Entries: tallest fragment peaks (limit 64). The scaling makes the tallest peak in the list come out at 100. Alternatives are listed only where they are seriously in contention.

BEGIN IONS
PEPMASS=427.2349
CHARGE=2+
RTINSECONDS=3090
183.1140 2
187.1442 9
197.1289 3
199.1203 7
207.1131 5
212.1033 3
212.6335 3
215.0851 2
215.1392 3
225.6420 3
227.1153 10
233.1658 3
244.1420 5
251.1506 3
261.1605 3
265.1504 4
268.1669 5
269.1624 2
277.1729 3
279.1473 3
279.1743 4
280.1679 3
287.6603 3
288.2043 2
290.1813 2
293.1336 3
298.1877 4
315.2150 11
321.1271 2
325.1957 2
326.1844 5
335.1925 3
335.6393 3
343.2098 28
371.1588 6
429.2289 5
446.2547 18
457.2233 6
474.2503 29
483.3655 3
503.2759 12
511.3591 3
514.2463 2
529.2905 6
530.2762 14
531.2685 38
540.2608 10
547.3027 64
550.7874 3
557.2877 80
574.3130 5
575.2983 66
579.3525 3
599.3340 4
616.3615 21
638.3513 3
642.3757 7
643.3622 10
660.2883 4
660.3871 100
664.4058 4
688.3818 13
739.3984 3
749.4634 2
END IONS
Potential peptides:
- RSVMTLF: good, 95%
PTMs: none
Monoisotopic mass: 852.4528 Da
Bond coverage: 5 of 6
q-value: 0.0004
Neutral mass: 852.455 Da
Order not fixed by the main ion series: R1-S2
What each peak is: 227.1153 [b2-17], 244.1420 [b2], 261.1605 [y2-18], 279.1473 [b5-18^2+], 279.1743 [y2], 315.2150 [a3], 325.1957 [b3-18], 326.1844 [b3-17], 343.2098 [b3], 446.2547 [a4], 457.2233 [b4-17], 474.2503 [b4], 547.3027 [a5], 557.2877 [b5-18], 575.2983 [b5], 660.3871 [a6], 688.3818 [b6]

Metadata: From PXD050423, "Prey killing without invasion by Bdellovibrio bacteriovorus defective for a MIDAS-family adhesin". Experimental condition: organism: Escherichia coli prey with Bdellovibrio bacteriovorus predator; strain: B. bacteriovorus HD100 Δbd0875 on E. coli S17-1; material: empty bdelloplasts enriched by Percoll gradient; genotype: predator deletion of bd0875 (MIDAS adhesin). Digested with trypsin. Instrument: Q Exactive; fragmentation: HCD.